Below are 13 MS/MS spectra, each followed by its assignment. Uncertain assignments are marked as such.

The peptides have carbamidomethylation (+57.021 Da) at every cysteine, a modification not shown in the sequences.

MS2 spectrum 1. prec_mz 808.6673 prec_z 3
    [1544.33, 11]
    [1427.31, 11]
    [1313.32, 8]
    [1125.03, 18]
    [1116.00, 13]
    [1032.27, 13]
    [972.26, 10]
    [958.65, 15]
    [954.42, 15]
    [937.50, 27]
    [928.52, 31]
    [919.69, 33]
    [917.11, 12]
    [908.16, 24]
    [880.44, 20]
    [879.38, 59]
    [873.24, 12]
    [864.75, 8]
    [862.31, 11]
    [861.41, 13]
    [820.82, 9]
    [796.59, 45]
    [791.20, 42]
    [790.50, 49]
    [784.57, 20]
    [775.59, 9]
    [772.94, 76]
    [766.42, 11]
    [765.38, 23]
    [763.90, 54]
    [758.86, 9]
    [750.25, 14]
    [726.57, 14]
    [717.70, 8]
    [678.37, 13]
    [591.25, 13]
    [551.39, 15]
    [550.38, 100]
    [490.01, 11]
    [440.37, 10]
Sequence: MTLQGSSGVNNGGY[Phospho]VNQCAACR, very low, 30%; or anything else, moderate, 70%
Annotation: 765.38 -> y6+; 879.38 -> y7+; 440.37 -> y7++; 490.01 -> y8++; 861.41 -> b9+; 766.42 -> y6+ isotope; 880.44 -> y7+ isotope

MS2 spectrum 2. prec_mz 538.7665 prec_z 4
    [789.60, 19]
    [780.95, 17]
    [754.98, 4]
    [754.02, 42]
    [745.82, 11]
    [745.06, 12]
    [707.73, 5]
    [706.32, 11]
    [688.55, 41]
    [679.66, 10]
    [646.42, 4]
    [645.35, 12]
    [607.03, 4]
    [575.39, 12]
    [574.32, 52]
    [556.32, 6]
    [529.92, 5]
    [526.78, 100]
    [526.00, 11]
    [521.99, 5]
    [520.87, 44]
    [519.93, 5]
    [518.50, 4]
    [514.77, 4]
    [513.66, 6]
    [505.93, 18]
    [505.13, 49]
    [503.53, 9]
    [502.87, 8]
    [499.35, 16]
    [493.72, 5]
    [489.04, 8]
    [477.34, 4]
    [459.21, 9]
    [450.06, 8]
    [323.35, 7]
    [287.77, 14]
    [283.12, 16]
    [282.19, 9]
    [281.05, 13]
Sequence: QRKS[Phospho]PTHIPSYMAPTASAK isolated at M+1, moderate, 70%; or QRKSPT[Phospho]HIPSYMAPTASAK isolated at M+1, very low, 10%; or QRKSPTHIPS[Phospho]YMAPTASAK isolated at M+1, very low, 5%; or anything else, very low, 15%
Annotation, taking the likeliest candidate: 477.34 -> y5+; 574.32 -> y6+; 287.77 -> y6++; 645.35 -> y7+; 323.35 -> y7++; 513.66 -> y10++; 607.03 -> b10++; 688.55 -> b11++; 754.02 -> b12++; 789.60 -> b13++; 526.78 -> b13+++; 556.32 -> y6-H2O+; 745.06 -> b12-H2O++; 575.39 -> y6+ isotope; 646.42 -> y7+ isotope

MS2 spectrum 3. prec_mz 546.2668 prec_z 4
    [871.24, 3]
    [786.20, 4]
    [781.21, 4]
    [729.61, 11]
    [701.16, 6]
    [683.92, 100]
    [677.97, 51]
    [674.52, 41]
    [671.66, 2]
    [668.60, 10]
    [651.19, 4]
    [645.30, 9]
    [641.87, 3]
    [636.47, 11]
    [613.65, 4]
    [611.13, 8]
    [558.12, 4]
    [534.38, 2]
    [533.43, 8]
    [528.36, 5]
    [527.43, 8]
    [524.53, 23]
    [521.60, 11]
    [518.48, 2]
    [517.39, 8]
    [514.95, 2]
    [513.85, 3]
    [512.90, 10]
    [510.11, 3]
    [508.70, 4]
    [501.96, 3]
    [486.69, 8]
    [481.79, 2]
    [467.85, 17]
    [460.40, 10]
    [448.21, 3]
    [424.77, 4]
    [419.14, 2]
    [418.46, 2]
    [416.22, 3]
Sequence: RHQPLHSLSSQEGLTS[Phospho]PIN isolated at M+1, low, 50%; or anything else, low, 50%
Annotation: 510.11 -> y4+; 611.13 -> y5+; 781.21 -> y7+; 636.47 -> b11++; 467.85 -> b12+++; 729.61 -> b13++; 486.69 -> b13+++; 524.53 -> b14+++; 683.92 -> b18+++; 521.60 -> parent-H3PO4++++

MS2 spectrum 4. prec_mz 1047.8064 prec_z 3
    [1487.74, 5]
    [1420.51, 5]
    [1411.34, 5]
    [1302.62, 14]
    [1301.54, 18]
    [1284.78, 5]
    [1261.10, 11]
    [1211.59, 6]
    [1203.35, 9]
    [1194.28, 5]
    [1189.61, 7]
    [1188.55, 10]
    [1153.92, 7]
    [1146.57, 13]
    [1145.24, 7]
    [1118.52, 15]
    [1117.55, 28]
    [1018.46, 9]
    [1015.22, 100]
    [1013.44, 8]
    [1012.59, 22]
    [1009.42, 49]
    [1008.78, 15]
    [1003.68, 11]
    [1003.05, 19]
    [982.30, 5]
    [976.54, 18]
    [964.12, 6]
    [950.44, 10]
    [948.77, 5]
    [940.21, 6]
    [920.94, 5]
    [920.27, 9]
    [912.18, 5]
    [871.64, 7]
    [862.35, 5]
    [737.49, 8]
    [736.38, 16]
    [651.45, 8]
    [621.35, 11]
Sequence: WMM[Oxidation]KAANN[Deamidated]GPALFGEVDNEKESGGTSGGGGR, very low, 10%; or WM[Oxidation]MKAANN[Deamidated]GPALFGEVDNEKESGGTSGGGGR, very low, 10%; or WMM[Oxidation]KAAN[Deamidated]NGPALFGEVDNEKESGGTSGGGGR, very low, 10%; or WMM[Oxidation]KAANNGPALFGEVDNEKESGGTSGGGGR isolated at M+1, very low, 10%; or anything else, low, 60%
Annotation, taking the likeliest candidate: 920.27 -> y19++; 1012.59 -> y21++

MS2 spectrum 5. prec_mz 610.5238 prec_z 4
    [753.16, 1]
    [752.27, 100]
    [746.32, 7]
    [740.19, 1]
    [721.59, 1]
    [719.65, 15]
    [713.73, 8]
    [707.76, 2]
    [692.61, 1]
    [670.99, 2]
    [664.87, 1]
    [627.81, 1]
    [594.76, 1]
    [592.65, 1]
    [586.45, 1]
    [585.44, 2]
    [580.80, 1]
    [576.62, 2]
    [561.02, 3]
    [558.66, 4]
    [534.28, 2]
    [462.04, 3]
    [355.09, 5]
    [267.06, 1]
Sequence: AIDEES[Phospho]LHTSSGDNEKPAVSSGK isolated at M+1, very low, 25%; or AIDEESLHTS[Phospho]SGDNEKPAVSSGK isolated at M+1, very low, 20%; or AIDEESLHTSS[Phospho]GDNEKPAVSSGK isolated at M+1, very low, 15%; or AIDEESLHT[Phospho]SSGDNEKPAVSSGK isolated at M+1, very low, 10%; or anything else, very low, 30%
Annotation, taking the likeliest candidate: 713.73 -> y20+++; 752.27 -> y21+++; 719.65 -> b14-H3PO4++ or y21-H3PO4+++

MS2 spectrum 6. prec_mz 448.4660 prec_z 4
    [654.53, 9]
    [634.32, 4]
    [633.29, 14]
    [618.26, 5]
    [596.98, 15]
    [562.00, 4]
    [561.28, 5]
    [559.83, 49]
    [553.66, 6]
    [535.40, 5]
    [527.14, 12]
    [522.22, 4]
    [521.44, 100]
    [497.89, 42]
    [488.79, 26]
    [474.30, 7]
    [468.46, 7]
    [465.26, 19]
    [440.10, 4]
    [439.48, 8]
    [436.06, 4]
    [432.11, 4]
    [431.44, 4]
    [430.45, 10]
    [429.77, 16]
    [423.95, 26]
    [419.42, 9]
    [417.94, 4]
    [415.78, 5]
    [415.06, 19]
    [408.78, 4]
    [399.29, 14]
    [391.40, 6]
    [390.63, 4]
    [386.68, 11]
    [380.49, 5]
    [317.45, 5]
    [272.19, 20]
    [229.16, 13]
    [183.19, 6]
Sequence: LDAPRPTT[Phospho]PKPPS[Phospho]PR isolated at M+1, low, 60%; or LDAPRPT[Phospho]TPKPPS[Phospho]PR isolated at M+1, very low, 30%
Annotation, taking the likeliest candidate: 272.19 -> y2+; 633.29 -> y5+; 429.77 -> y7++; 497.89 -> y12+++; 521.44 -> y13+++; 559.83 -> y14+++; 229.16 -> b2+; 417.94 -> b8-H3PO4++; 386.68 -> b10+++ or b11-H3PO4+++; 465.26 -> y11+++ or y12-H3PO4+++; 423.95 -> parent-H3PO4++++; 634.32 -> y5+ isotope

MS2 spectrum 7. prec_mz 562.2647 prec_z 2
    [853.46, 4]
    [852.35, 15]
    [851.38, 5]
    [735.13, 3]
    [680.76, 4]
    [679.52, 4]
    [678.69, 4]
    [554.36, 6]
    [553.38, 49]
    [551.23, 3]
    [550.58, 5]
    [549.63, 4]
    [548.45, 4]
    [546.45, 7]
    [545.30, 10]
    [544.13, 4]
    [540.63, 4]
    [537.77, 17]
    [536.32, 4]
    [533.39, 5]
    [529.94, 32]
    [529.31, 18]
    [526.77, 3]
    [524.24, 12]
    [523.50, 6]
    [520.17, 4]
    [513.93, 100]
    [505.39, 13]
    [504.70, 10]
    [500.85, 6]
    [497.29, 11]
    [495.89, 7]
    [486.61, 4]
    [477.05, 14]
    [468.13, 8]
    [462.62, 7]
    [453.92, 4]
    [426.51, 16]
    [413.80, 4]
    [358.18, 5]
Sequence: GLTPVSES[Phospho]PR isolated at M+1, moderate, 65%; or GLTPVS[Phospho]ESPR isolated at M+1, very low, 10%; or anything else, very low, 25%
Annotation, taking the likeliest candidate: 426.51 -> y7++; 477.05 -> y8++; 551.23 -> y4-NH3+; 524.24 -> y9-H2O++

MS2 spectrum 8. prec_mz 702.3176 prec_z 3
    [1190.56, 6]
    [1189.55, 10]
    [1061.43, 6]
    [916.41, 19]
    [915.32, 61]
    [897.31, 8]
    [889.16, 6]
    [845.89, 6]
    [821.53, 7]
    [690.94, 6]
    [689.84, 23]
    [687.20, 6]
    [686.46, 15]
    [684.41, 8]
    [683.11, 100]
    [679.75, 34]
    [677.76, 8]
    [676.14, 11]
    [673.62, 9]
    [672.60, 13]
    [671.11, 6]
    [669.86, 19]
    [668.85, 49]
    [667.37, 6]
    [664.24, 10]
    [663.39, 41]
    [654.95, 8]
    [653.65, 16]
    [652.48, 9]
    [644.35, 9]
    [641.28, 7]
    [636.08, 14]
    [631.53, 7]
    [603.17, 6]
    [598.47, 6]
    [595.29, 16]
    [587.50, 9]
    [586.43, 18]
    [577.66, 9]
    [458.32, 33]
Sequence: SIKPNSSM[Oxidation]NTLPSSSSS[Phospho]QR isolated at M+1, very low, 20%; or SIKPNSSM[Oxidation]NTLPSSSS[Phospho]SQR isolated at M+1, very low, 20%; or SIKPNSSM[Oxidation]NTLPSSS[Phospho]SSQR isolated at M+1, very low, 15%; or SIKPNSSM[Oxidation]NTLPSS[Phospho]SSSQR isolated at M+1, very low, 5%; or anything else, low, 40%
Annotation, taking the likeliest candidate: 644.35 -> y5+; 915.32 -> y8+; 458.32 -> y8++; 1189.55 -> b11+; 595.29 -> b11++; 897.31 -> y8-H2O+; 586.43 -> b11-H2O++; 668.85 -> parent-H3PO4+++; 1190.56 -> b11+ isotope

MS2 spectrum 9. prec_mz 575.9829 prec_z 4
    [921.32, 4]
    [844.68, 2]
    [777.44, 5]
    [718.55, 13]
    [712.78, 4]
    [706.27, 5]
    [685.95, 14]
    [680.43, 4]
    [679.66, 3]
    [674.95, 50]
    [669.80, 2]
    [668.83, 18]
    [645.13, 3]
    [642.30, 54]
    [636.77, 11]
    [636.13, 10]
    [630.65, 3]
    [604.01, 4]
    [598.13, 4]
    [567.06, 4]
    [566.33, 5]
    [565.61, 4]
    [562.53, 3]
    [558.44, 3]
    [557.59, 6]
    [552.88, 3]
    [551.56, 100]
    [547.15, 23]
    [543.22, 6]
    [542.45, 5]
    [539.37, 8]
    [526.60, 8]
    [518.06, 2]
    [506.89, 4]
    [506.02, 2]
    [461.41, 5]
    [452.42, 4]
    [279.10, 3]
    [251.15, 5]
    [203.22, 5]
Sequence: FMDDHNDHEFVNGEKS[Phospho]NGK isolated at M+1, very low, 30%; or anything else, moderate, 70%
Annotation: 674.95 -> y17+++; 718.55 -> y18+++; 279.10 -> b2+; 642.30 -> y17-H3PO4+++; 668.83 -> y17-H2O+++; 251.15 -> a2+; 551.56 -> parent-H3PO4++++

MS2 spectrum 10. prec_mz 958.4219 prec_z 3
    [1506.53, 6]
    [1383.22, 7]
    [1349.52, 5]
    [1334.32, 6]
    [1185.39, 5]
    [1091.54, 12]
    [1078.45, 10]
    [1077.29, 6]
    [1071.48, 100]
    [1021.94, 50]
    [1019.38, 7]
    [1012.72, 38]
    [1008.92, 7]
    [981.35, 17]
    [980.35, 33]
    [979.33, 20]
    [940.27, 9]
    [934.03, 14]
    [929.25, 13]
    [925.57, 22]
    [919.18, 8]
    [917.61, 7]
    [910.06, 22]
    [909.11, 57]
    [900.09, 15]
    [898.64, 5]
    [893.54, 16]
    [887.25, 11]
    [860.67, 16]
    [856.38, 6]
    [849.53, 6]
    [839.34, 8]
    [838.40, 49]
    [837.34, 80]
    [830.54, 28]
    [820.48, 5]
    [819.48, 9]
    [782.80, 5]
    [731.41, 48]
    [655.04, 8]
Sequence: LSEITQAIDDDDTDDES[Phospho]VVPTSGELK isolated at M+1, very low, 35%; or LSEITQAIDDDDT[Phospho]DDESVVPTSGELK isolated at M+1, very low, 10%; or LS[Phospho]EITQAIDDDDTDDESVVPTSGELK isolated at M+1, very low, 5%; or anything else, low, 50%
Annotation, taking the likeliest candidate: 731.41 -> y7+; 830.54 -> y8+; 929.25 -> y9+; 1008.92 -> y18++; 856.38 -> b8+; 1021.94 -> b18++; 1071.48 -> b19++; 1078.45 -> y10-H2O+; 925.57 -> parent-H3PO4+++

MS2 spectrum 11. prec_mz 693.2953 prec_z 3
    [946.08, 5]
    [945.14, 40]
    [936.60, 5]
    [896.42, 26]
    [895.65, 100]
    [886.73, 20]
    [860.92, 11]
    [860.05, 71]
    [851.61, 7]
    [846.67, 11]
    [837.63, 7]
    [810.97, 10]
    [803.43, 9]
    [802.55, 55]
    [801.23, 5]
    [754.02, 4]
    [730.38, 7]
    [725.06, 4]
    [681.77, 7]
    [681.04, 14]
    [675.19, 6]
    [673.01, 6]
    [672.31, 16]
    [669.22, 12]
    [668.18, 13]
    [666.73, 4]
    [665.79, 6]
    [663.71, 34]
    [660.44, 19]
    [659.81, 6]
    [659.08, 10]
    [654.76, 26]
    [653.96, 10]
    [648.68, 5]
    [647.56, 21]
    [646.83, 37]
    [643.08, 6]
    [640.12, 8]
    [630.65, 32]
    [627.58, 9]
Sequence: TSVADGSS[Phospho]PPHSHNIEM[Oxidation]SK isolated at M+1, low, 60%; or anything else, low, 40%
Annotation: 646.83 -> y11++; 730.38 -> y12++; 802.55 -> y14++; 860.05 -> y15++; 895.65 -> y16++; 945.14 -> y17++; 630.65 -> y17+++; 725.06 -> y13-H3PO4++; 810.97 -> y15-H3PO4++; 846.67 -> y16-H3PO4++; 660.44 -> parent-H3PO4+++

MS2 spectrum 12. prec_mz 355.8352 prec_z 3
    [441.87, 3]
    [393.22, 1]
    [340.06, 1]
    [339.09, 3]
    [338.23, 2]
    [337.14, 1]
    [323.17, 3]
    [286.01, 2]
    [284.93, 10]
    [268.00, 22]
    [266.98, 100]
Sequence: no peptide assigned

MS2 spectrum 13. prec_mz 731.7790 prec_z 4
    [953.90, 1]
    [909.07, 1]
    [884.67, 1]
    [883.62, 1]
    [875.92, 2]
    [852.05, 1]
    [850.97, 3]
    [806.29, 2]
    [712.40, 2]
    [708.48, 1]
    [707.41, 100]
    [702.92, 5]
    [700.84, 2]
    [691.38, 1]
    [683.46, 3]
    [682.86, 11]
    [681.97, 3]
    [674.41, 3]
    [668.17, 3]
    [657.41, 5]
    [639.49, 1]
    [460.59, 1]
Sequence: no reliable match

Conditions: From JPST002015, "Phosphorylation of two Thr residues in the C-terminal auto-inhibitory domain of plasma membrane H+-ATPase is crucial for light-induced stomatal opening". The sample was taken from Arabidopsis thaliana. Proteins were digested with trypsin. The mass spectrometer was LTQ Orbitrap. Fragment m/z values are accurate only to about 0.5.